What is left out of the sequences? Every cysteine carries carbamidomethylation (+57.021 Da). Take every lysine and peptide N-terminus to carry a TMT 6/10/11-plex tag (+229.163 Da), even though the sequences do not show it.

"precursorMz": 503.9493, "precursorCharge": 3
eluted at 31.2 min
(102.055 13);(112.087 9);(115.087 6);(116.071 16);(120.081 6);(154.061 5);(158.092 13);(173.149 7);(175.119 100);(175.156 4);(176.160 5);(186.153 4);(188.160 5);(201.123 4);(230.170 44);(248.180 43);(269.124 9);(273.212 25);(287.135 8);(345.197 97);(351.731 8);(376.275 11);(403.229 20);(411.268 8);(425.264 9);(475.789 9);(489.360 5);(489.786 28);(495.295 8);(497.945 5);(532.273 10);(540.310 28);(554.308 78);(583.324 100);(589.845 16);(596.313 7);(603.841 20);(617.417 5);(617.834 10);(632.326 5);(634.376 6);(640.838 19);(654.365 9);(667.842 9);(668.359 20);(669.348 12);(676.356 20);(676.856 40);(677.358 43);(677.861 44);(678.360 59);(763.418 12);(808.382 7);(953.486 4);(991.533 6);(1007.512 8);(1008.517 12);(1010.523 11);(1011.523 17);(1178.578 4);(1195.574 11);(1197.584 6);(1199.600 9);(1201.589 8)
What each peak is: 583.324 is y7^2+, 175.119 is y1, 345.197 is b1, 554.308 is b5^2+, 230.170 is cleaved tag, 489.786 is b4^2+, 403.229 is y3, 603.841 is b6^2+, 668.359 is b7^2+, 102.055 is E immonium, 158.092 is y1-NH3, 763.418 is int. KFEE, 532.273 is y4, 425.264 is b3^2+, 112.087 is R-NH3 immonium, 287.135 is y2-NH3, 351.731 is b2^2+, 808.382 is y6, 120.081 is F immonium, 634.376 is int. KFE, 497.945 is parent-H2O^3+
Suggested sequence: N(deam)KFEEVER
Estimated confidence: almost certain, 99%
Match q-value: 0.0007; Source protein: Glucosidase 2 subunit beta (Prkcsh, F7EM53); Neutral mass: 1508.826 Da

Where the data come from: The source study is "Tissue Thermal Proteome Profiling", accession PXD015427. The sample was prepared from Rattus norvegicus. Enzyme: trypsin. The instrument was Q Exactive, and the fragmentation method was HCD.